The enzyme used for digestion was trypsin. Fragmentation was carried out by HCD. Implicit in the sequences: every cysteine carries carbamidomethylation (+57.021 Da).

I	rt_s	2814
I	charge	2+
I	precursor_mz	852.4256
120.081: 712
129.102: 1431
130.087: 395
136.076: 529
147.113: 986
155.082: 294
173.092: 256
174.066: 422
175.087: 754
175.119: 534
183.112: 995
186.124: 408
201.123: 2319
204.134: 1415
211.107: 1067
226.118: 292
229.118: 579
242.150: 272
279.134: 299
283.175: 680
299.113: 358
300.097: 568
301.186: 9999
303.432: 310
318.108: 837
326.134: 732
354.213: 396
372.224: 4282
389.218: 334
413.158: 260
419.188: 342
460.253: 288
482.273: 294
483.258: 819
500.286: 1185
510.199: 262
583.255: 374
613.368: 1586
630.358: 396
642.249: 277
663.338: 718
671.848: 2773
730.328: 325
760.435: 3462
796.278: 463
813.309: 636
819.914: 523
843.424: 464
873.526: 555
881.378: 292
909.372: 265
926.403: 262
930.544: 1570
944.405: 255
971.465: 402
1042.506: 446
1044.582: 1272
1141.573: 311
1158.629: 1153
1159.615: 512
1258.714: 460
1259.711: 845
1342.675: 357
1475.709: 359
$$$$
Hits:
#1 EVDW[Oxidation]NNGIFLQAPGK: 0.75
#2 something else: 0.25
Precursor neutral mass: 1702.837 Da
Annotation: 301.186 (y3), 372.224 (y4), 760.435 (y7), 201.123 (a2), 613.368 (y6), 930.544 (y9), 129.102 (y1-H2O), 204.134 (y2), 1044.582 (y10), 500.286 (y5), 1158.629 (y11), 211.107 (b2-H2O), 147.113 (y1), 318.108 (DW[Oxidation] internal), 483.258 (y5-NH3), 326.134 (b3-H2O), 120.081 (imm(F)), 283.175 (y3-H2O), 813.309 (b7-H2O), 229.118 (b2), 873.526 (y8), 843.424 (p-H2O++), 186.124 (y2-H2O), 354.213 (y4-H2O), 130.087 (y1-NH3), 389.218 (FLQ internal), 155.082 (PG internal), 226.118 (APG internal), 460.253 (FLQA internal), 642.249 (b5-H2O), 242.150 (LQ internal), 926.403 (b8-H2O), 944.405 (b8)